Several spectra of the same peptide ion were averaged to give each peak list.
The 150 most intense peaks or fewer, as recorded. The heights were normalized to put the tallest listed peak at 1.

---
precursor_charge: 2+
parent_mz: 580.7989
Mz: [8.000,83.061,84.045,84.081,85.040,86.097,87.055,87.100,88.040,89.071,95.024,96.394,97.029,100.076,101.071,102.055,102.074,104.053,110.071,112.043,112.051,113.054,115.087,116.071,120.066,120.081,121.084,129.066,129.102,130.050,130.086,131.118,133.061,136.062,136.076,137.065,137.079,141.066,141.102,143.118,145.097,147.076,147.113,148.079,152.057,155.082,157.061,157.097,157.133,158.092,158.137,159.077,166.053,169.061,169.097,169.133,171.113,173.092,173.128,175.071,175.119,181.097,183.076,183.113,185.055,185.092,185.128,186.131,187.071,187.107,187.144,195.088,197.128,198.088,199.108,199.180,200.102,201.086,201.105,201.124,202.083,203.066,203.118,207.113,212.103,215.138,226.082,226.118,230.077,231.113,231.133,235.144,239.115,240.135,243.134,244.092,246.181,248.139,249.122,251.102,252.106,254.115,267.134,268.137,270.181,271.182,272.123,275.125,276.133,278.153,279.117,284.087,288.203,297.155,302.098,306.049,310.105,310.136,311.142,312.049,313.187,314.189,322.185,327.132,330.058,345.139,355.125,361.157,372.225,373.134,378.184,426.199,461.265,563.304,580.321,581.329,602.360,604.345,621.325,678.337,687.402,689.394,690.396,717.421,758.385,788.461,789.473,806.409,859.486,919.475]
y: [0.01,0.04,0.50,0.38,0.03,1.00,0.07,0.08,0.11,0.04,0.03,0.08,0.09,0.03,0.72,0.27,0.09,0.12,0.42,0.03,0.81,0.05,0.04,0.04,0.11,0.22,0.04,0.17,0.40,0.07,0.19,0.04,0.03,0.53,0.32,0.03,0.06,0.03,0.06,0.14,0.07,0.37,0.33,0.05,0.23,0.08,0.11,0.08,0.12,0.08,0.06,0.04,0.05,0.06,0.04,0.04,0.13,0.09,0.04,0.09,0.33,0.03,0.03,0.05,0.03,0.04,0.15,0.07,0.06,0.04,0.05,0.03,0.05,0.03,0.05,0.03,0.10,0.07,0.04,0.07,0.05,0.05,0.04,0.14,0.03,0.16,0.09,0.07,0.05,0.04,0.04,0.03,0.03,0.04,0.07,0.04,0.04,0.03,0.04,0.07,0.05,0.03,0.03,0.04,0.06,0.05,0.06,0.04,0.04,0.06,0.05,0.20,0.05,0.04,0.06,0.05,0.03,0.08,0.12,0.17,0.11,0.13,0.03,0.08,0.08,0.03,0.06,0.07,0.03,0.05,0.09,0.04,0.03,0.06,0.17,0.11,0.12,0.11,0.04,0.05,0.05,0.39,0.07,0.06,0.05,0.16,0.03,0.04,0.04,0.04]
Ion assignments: immonium E-18 (84.05), immonium L/I (86.10), immonium L/I iso1 (87.10), immonium D (88.04), a1 (102.06), y1-17 (158.09), a2 (159.08), b2-18 (169.06), y1 (175.12), b2 (187.07), int(SGG) (202.08), int(GDA) (244.09), b3-18 (284.09), y2 (288.20), b3 (302.10), a4 (345.14), b4-18 (355.13), y3-17 (372.23), b4 (373.13), y6 (602.36), y7 (689.39), y7 iso1 (690.40), y8 (788.46), y8 iso1 (789.47)
First choice: EGDAVSGGVTLR
Reliability: secure
Chemical formula: C47H81N15O19
Calculated monoisotopic mass: 1159.5833 Da
Intensity explained: 24%
Cleavages seen: 7 of 11
Stretches of unproven order: E1-G2, G7-T10

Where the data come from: The sample is from Escherichia coli. The fragments were produced by HCD.